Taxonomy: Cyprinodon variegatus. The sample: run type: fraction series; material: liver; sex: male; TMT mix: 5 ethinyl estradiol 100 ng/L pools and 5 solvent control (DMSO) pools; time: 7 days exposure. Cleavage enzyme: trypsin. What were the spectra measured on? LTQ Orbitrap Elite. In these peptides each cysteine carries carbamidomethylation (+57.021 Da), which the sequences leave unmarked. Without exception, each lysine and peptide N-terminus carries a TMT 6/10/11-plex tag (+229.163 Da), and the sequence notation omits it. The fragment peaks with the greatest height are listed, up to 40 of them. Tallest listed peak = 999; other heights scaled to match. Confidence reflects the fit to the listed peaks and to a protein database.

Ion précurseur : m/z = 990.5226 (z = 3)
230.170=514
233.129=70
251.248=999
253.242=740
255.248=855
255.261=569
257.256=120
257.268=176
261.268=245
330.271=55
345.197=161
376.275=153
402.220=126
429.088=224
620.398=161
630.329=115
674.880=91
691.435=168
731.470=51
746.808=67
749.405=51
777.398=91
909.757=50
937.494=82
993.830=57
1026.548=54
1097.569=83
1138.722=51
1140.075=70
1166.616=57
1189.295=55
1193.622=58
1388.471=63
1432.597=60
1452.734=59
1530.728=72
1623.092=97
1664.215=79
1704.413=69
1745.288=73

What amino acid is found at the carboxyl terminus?
K, that is, lysine.

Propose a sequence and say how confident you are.
DGVEFVDKPYYTAGYDAPFK (prob. 0.99)

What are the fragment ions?
376.275 = y1 +K, 620.398 = y3 +PF, 691.435 = y4 +A, 1026.548 = y7 +GYD, 1097.569 = y8 +A, 345.197 = b1 +D, 402.220 = b2 +G, 630.329 = b4 +VE, 777.398 = b5 +F, 674.880 = b8²⁺ +VDK, 1140.075 = b16²⁺, 749.405 = a5, 230.170 = whole tag

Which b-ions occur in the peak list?
b1, b2, b4, b5, b8 and b16.

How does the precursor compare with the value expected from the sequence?
Taking 990.5228 as the calculated m/z, the error equals -0.2 ppm.

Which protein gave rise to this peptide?
Heme binding protein 2 (A0A3Q2G4X8), residues 156 to 175.